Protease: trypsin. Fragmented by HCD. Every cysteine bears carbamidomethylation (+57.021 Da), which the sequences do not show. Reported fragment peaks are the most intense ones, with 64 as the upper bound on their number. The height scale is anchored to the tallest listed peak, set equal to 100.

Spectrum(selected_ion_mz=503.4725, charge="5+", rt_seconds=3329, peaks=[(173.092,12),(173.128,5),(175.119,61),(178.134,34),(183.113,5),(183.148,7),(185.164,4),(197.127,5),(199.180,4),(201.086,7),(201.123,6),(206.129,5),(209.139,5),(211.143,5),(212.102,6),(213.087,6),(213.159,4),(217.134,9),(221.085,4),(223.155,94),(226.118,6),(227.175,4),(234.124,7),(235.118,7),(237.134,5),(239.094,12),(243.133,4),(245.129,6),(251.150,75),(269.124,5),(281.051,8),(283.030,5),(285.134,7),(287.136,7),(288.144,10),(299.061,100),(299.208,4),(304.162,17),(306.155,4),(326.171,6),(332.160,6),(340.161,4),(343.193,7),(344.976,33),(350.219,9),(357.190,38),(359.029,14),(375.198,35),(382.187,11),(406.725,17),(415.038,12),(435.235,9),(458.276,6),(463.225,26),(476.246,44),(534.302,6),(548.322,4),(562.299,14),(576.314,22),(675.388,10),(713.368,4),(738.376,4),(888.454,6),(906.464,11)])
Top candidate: HIPDLHVLISTPFHPAYVTAER
Match probability: 0.99
Not ruled out: n/a
Mods: none
Monoisotopic mass: 2512.3227 Da
Mass error: +1.4 ppm
Share of listed intensity explained: 67%
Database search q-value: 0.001
Peak annotations:
m/z 223.155: a(2)
m/z 251.150: b(2)
m/z 175.119: y(1)
m/z 476.246: y(4)
m/z 357.190: b(6)++
m/z 375.198: y(3)
m/z 463.225: b(4)
m/z 576.314: b(5)
m/z 406.725: b(7)++
m/z 304.162: y(2)
m/z 562.299: int. PDLHV
m/z 173.092: int. TA
m/z 906.464: y(8)
m/z 382.187: int. PFH
m/z 350.219: int. LHV
m/z 435.235: a(4)
m/z 217.134: int. PF-CO
m/z 183.148: int. IP-CO
m/z 235.118: int. HP
m/z 287.136: y(2)-NH3
m/z 285.134: int. FH
m/z 201.086: int. AE
m/z 245.129: int. PF
m/z 201.123: int. IS
m/z 332.160: int. PAY
m/z 326.171: int. IPD
m/z 213.087: int. PD
m/z 888.454: y(8)-H2O
m/z 237.134: int. HV
m/z 183.113: int. IS-H2O
m/z 173.128: int. IS-CO
m/z 211.143: int. IP
m/z 209.139: int. HV-CO
m/z 199.180: int. LI-CO
m/z 713.368: b(6)
m/z 213.159: int. VL
m/z 306.155: int. HPA
m/z 185.164: int. VL-CO
m/z 548.322: a(5)
m/z 738.376: y(6)
m/z 227.175: int. LI